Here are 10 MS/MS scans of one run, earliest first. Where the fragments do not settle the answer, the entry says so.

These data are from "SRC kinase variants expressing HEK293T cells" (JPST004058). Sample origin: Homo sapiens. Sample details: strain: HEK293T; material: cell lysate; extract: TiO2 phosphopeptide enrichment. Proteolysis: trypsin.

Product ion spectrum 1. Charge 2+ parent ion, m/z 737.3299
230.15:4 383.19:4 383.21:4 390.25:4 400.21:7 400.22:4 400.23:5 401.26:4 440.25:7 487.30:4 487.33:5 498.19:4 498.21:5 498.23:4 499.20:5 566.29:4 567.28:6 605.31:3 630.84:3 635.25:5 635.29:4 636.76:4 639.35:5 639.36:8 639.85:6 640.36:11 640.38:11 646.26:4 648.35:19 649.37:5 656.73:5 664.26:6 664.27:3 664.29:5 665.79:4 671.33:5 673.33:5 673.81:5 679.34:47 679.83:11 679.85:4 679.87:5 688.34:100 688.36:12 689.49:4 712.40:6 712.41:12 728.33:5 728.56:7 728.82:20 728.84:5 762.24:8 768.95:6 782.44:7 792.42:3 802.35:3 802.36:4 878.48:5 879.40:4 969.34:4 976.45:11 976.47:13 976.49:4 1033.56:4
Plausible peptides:
- KTS[+79.9663]TPS[+79.9663]PQPSKR: 40%
- KTST[+79.9663]PS[+79.9663]PQPSKR: 35%
- KT[+79.9663]STPS[+79.9663]PQPSKR: 25%
Peak identities, assuming the first:
precursor-H3PO4++: 688.34
precursor-NH3++: 728.82
y6: 712.41
y8: 976.45
b6: 762.24
y8-H3PO4: 878.48
precursor-H2O++: 728.33
b4: 498.19
y4: 487.30
b4-H3PO4: 400.22
b8-H2O: 969.34
y3: 390.25
y7: 879.40
b2: 230.15
b6-H3PO4: 664.27

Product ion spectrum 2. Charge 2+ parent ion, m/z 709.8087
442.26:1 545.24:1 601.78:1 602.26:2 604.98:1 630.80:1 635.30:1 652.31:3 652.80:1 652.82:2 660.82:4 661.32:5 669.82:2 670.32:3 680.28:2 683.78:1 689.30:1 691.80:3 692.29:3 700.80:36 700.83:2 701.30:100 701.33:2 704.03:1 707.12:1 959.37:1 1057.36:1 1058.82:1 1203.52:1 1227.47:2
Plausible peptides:
- QSNETY[+79.9663]RDAVR: 90%
Peak identities:
precursor-NH3++: 701.30
precursor-H2O++: 700.80
precursor-H3PO4++ isotope: 661.32
precursor-H3PO4++: 660.82
b10-NH3: 1227.47
y9++: 602.26
y8++: 545.24
b8-NH3: 1057.36
b7: 959.37
y9: 1203.52

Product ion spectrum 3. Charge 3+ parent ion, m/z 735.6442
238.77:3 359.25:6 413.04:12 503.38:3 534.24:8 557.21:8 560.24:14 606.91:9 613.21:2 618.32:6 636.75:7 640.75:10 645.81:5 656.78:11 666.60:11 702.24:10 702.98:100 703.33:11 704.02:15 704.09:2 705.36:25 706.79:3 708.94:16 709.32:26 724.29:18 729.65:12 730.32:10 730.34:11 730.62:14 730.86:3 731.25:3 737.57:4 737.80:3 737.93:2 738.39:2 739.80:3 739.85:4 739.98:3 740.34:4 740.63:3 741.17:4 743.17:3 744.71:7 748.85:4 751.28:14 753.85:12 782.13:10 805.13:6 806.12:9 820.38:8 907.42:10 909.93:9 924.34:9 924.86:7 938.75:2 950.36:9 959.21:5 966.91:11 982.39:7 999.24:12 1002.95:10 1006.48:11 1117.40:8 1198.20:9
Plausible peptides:
- NSSRDS[+79.9663]GRGDSVSDSGSDALR: 65%
- NSSRDSGRGDS[+79.9663]VSDSGSDALR: 20%
- NSS[+79.9663]RDSGRGDSVSDSGSDALR: 5%
Peak identities, assuming the first:
precursor-H3PO4+++: 702.98
y7: 705.36
b5: 560.24
precursor-H2O+++: 729.65
b20-H3PO4++: 966.91
y10: 1006.48
y9: 907.42
b12-H2O++: 640.75
b19-H2O++: 950.36
y18-H3PO4++: 909.93
y8: 820.38
y6: 618.32
y3: 359.25
y15++: 739.85

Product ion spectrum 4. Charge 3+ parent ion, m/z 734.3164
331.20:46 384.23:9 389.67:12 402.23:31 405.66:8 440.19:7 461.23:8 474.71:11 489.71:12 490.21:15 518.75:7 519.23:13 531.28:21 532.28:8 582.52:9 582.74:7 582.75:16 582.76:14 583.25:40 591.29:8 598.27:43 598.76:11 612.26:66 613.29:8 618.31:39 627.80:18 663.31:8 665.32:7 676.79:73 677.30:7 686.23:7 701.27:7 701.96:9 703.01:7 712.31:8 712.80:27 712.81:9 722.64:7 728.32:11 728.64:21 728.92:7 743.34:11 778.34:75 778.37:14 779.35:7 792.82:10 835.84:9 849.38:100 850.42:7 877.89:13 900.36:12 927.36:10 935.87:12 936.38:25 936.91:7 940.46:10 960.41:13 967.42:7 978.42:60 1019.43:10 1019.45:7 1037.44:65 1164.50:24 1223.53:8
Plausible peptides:
- AGVRPS[+79.9663]SSGSAWEAC[+57.0215]SEAPSK: 40%
- AGVRPSS[+79.9663]SGSAWEAC[+57.0215]SEAPSK: 30%
- AGVRPSSS[+79.9663]GSAWEAC[+57.0215]SEAPSK: 25%
Peak identities, assuming the first:
y8: 849.38
y7: 778.34
b13++: 676.79
b12++: 612.26
b11: 1037.44
y9: 978.42
y3: 331.20
y6: 618.31
y4: 402.23
b18++ isotope: 936.38
y10: 1164.50
y5: 531.28
precursor-NH3+++: 728.64
b13-H3PO4++: 627.80
y10++: 582.75
b11++: 519.23
y9-H2O: 960.41
y7++: 389.67
b17++: 900.36
b18++: 935.87
y9++: 489.71
b10-H2O++: 474.71
b15-H3PO4++: 743.34
b18-NH3++: 927.36
b11-H2O: 1019.43
b16++: 835.84
b4: 384.23
b14++ isotope: 712.81
b14-H3PO4++: 663.31
b14++: 712.31
b12: 1223.53
b9++: 440.19

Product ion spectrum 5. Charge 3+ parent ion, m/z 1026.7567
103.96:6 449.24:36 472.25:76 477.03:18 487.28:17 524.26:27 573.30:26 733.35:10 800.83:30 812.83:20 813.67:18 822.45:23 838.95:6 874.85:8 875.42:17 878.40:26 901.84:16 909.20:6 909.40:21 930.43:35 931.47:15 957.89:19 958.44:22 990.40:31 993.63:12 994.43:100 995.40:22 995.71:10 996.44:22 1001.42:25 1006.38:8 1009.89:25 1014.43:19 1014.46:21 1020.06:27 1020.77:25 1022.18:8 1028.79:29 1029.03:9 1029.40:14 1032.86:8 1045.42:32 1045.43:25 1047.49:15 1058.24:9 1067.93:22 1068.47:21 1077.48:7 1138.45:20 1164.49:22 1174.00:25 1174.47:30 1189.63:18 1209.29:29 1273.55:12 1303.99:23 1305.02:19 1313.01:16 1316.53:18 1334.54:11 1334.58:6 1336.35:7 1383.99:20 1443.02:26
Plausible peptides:
- LS[+79.9663]HEDDHILEDAGSSDISSDAAC[+57.0215]TNPNK: 30%
- LSHEDDHILEDAGSS[+79.9663]DISSDAAC[+57.0215]TNPNK: 20%
- LSHEDDHILEDAGS[+79.9663]SDISSDAAC[+57.0215]TNPNK: 10%
Peak identities, assuming the first:
y4: 472.25
y5: 573.30
precursor-H2O+++: 1020.77
b18++: 1001.42
b24++: 1303.99
y11: 1164.49
b17++: 957.89
y8: 875.42
y10: 1077.48

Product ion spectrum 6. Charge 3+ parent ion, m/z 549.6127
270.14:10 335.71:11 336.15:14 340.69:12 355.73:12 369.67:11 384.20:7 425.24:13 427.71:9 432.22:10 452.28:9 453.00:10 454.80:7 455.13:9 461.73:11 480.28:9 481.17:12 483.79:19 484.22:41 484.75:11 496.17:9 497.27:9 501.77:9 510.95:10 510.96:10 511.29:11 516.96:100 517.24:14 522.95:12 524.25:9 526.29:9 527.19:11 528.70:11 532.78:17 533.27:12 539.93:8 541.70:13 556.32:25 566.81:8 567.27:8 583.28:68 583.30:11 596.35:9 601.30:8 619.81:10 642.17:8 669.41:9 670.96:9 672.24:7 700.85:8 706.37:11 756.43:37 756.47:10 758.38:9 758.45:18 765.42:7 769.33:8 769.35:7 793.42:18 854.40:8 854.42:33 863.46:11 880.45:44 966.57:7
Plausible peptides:
- RPDDVPLSLSPS[+79.9663]KR: 65%
- RPDDVPLSLS[+79.9663]PSKR: 25%
Peak identities, assuming the first:
precursor-H3PO4+++: 516.96
b5: 583.28
b8: 880.45
b4: 484.22
y7-H3PO4: 756.43
y7: 854.42
y5-H3PO4: 556.32
y9-H3PO4++: 483.79
b7: 793.42
y9++: 532.78
b8-NH3++: 432.22
y6-H3PO4: 669.41
y7++: 427.71
b9++: 497.27
y4: 567.27
y6++: 384.20
a7: 765.42
y9-H3PO4: 966.57

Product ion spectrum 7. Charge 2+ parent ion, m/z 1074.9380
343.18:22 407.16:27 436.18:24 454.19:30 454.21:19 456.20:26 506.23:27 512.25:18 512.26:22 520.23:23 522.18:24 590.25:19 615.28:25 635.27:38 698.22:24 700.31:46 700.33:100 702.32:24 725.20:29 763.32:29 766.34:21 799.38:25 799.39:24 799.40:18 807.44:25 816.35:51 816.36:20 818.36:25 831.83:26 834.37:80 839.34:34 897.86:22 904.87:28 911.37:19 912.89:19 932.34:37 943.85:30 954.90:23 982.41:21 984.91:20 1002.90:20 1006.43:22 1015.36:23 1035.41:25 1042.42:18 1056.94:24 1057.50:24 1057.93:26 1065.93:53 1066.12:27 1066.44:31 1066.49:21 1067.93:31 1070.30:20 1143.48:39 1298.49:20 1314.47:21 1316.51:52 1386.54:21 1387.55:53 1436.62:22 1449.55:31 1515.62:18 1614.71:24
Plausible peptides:
- EGGIDYQAGDTY[+79.9663]VSTSDYK: 90%
Peak identities:
b8: 834.37
precursor-H2O++: 1065.93
b8-H2O: 816.35
y6: 700.31
y9: 1143.48
b6: 635.27
y14++: 839.34
b13: 1449.55
b5-H2O: 454.19
b7: 763.32
DYQ internal: 407.16
y7: 799.38
y12: 1386.54
y11-NH3: 1298.49
y8: 1042.42

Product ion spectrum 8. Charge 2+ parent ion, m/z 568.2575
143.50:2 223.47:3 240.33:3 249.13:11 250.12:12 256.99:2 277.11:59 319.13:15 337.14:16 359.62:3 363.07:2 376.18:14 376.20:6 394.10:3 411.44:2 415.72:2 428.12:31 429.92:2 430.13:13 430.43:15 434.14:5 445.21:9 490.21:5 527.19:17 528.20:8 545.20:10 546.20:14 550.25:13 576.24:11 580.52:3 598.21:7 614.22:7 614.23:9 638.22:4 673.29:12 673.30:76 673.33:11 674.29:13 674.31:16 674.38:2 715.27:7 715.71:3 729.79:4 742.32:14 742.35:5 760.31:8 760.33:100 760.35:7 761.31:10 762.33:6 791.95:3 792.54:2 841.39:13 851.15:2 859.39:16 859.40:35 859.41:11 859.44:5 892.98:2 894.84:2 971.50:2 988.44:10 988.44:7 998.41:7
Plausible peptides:
- FEVSPSY[+79.9663]VK: 99%
Peak identities:
y6: 760.33
y5: 673.30
b2: 277.11
y7: 859.40
PSY[+79.9663] internal: 428.12
PSY[+79.9663]V internal: 527.19
b3: 376.18
y6-H2O: 742.32
y7-H2O: 841.39
y4: 576.24
a2: 249.13
y8: 988.44
b4-H2O: 445.21

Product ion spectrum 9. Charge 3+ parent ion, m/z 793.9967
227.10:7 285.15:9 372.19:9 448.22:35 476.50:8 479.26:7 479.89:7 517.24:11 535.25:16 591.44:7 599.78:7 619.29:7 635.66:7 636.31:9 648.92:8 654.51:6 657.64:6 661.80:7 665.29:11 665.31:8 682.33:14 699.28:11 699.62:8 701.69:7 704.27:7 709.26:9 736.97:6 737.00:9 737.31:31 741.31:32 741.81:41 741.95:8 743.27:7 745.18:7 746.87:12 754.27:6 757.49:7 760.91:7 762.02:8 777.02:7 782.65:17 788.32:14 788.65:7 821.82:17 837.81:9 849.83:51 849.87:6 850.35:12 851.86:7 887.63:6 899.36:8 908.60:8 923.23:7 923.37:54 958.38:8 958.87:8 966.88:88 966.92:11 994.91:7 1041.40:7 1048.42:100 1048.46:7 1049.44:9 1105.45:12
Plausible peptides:
- GNLYSFGC[+57.0215]PEY[+79.9663]GQLGHNSDGK: 90%
Peak identities:
y18++: 1048.42
y17++: 966.88
y16++: 923.37
y15++: 849.83
y13++ isotope: 741.81
b4: 448.22
y13++: 741.31
b5: 535.25
b6: 682.33
precursor-NH3+++: 788.32
y18+++: 699.28
b5-H2O: 517.24
b6-NH3: 665.29
b3: 285.15
b8: 899.36
y17-NH3++: 958.38
y19+++: 736.97

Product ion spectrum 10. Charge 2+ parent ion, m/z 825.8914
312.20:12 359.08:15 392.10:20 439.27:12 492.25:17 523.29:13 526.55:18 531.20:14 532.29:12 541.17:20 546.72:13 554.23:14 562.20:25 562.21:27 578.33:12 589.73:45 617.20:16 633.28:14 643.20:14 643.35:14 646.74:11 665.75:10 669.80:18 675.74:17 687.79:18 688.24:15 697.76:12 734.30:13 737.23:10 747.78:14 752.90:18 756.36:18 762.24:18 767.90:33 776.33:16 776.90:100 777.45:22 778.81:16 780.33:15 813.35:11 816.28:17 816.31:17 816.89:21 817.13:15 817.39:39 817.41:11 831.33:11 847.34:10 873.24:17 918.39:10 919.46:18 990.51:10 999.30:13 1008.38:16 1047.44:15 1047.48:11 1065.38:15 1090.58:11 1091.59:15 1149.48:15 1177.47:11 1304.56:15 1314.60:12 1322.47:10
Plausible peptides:
- HS[+79.9663]SGIVADLSEQSLK: 55%
- HSS[+79.9663]GIVADLSEQSLK: 45%
Peak identities, assuming the first:
precursor-H3PO4++: 776.90
precursor-NH3++: 817.39
b5: 562.20
precursor-H2O++: 816.89
b3: 392.10
b13-NH3++: 687.79
b12: 1304.56
y9: 990.51
b8: 847.34